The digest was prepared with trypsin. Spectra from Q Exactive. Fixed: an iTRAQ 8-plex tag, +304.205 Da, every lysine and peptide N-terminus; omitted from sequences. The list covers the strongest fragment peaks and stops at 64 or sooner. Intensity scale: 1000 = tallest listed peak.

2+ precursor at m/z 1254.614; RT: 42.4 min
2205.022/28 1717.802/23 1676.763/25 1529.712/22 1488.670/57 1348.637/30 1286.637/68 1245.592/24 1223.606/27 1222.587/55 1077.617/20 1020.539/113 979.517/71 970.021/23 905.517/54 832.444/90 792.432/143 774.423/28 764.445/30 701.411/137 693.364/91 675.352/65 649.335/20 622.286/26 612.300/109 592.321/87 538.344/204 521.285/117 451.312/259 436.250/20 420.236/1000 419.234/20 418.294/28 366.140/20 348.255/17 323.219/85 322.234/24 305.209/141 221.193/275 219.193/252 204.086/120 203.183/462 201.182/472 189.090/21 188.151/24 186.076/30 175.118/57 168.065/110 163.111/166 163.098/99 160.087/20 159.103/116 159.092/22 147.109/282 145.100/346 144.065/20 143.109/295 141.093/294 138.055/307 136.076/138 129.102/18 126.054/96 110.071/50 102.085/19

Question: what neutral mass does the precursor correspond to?
(m/z − 1.00728) × 2 = 2507.213 Da.

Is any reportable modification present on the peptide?
Yes, this peptide carries deamidation on N1.

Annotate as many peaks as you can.
136.076 imm. Y, 305.209 cleaved tag, 420.236 b1, 451.312 y1, 521.285 b2, 538.344 y2, 592.321 b3, 675.352 b4-H2O, 693.364 b4, 701.411 y3, 774.423 b5-H2O, 792.432 b5, 832.444 y4, 905.517 b6, 979.517 y5, 1020.539 b7, 1222.587 b9, 1245.592 precursor-H2O^2+, 1286.637 y8, 1348.637 b11-H2O, 1488.670 y10, 1529.712 b12, 1676.763 b13

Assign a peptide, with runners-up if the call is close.
N(deam)TATVLDSDGSYFMYSK
Probability correct: 99%

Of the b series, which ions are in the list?
b1, b2, b3, b4, b5, b6, b7, b9, b12 and b13.

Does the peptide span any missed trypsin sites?
None present.